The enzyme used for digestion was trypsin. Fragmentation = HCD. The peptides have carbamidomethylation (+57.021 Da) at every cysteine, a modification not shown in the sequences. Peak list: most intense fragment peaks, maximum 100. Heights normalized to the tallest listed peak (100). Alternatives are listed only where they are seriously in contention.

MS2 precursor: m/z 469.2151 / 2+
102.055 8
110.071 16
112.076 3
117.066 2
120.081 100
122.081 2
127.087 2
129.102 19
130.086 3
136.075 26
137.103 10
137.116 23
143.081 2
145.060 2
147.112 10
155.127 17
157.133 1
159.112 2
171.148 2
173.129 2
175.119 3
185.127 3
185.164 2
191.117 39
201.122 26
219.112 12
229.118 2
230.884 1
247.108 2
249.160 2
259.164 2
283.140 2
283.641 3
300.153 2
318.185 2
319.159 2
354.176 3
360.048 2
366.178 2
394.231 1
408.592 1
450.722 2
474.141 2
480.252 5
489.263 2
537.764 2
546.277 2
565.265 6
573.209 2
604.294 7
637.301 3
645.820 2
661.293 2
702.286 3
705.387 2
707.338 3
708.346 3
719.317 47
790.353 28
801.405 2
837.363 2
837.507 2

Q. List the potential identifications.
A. FAN[+0.9840]DENVK
Confidence in the match: confident
Alternative assignments: none

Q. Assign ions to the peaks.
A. 102.055 (imm E), 120.081 (imm F), 129.102 (y1-H2O), 130.086 (y1-NH3), 147.112 (y1), 191.117 (a2), 219.112 (b2), 474.141 (int(N[+0.9840]DEN)), 489.263 (y4), 604.294 (y5), 702.286 (y6-NH3), 719.317 (y6), 790.353 (y7)

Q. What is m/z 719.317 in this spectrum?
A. m/z 719.317 is assigned as y6, that is, the last 6 residues (NDENVK), charge 1+.